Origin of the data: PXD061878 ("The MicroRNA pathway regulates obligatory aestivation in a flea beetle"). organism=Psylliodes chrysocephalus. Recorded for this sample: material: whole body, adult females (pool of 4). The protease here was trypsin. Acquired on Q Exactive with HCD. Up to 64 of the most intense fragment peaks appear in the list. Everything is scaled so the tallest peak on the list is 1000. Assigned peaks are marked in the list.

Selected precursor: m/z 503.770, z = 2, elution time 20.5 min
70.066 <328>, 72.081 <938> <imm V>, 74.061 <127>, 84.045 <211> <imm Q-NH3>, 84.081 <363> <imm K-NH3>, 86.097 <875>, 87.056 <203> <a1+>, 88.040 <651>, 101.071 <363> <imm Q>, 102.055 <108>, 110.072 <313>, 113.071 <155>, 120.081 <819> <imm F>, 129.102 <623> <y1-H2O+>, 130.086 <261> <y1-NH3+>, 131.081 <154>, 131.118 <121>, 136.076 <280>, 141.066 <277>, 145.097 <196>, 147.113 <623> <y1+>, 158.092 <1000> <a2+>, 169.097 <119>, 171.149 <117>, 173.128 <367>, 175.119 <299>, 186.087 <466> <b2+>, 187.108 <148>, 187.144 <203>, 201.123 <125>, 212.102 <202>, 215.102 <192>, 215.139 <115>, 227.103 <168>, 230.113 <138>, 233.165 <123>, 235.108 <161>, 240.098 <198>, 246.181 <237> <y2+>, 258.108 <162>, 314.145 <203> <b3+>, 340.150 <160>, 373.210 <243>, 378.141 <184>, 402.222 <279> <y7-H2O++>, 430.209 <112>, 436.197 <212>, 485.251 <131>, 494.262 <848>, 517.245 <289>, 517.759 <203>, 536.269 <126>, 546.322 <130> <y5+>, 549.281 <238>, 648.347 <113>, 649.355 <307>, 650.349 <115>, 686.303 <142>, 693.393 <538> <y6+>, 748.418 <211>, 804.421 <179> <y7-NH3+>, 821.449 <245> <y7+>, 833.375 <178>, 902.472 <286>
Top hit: NAQFNSVVK (0.99)
Mods: none
Chemical formula: C44H71N13O14
Theoretical neutral mass: 1005.5243 Da
Intensity explained: 42%
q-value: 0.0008
From protein: 26S proteasome non-ATPase regulatory subunit 6 (PSYICH_LOCUS15534, A0A9P0GLI5)
Taxon: Psylliodes chrysocephalus
Precursor neutral mass: 1005.525 Da
Residues the ladder does not order: N1-A2, N5-V7